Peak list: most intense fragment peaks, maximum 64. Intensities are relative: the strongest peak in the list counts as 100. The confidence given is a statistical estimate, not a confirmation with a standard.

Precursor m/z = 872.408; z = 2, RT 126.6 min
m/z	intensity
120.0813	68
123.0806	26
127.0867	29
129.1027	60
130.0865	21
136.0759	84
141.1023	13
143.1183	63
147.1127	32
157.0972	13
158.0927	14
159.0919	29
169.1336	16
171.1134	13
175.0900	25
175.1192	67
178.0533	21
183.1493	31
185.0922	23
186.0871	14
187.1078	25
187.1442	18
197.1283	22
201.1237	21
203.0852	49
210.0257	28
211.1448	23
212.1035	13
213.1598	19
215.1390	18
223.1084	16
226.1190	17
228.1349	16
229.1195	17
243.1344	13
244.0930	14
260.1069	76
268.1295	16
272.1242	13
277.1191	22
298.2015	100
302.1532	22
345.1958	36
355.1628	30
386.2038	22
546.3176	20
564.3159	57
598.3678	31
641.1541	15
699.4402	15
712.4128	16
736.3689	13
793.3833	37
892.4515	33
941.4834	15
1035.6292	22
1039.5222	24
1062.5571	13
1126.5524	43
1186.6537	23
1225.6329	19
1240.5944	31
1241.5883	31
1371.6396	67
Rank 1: no peptide assigned

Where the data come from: Proteins were subjected to digestion with trypsin. Which instrument and fragmentation? Q Exactive and HCD.